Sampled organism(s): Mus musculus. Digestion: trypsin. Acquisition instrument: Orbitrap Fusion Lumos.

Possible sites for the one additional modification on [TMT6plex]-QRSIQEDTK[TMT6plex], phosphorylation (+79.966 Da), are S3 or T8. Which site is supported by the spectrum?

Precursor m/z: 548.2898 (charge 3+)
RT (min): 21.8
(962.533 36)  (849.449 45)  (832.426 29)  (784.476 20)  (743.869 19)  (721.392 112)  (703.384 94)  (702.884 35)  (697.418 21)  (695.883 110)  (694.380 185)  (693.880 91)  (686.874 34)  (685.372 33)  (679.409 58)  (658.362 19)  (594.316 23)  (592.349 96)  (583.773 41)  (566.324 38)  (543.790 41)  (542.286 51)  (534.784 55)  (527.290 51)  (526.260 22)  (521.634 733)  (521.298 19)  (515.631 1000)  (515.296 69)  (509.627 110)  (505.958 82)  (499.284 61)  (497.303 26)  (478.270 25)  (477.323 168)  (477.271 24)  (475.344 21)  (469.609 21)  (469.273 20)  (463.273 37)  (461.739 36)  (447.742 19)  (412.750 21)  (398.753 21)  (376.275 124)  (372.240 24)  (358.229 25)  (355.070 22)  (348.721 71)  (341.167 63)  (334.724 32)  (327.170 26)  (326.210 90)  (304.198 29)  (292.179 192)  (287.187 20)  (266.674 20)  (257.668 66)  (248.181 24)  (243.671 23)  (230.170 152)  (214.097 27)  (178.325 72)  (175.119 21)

Site = S3; peptide = [TMT6plex]-QRS[Phospho]IQEDTK[TMT6plex]. Supporting ion data: y2+ at 477.323, y3+ at 592.349 and y4+ at 721.392. Fit: S3, not T8.

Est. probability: 0.99
Annotated peaks: {"prec-H3PO4+++": 515.631, "b3-H3PO4++": 292.179, "y2+": 477.323, "intact tag": 230.170, "y1+": 376.275, "y4+": 721.392, "y3+": 592.349, "y4-H2O+": 703.384, "b4-H3PO4++": 348.721, "b2++": 257.668, "b3++": 341.167, "b7-H3PO4++": 534.784, "prec-H2O+++": 542.286, "y5+": 849.449, "b7++": 583.773, "y6+": 962.533, "b5++": 461.739, "y5-NH3+": 832.426, "b2-NH3+": 497.303, "b1+": 358.229, "b6-H3PO4++": 477.271, "b6++": 526.260, "b5-H3PO4++": 412.750}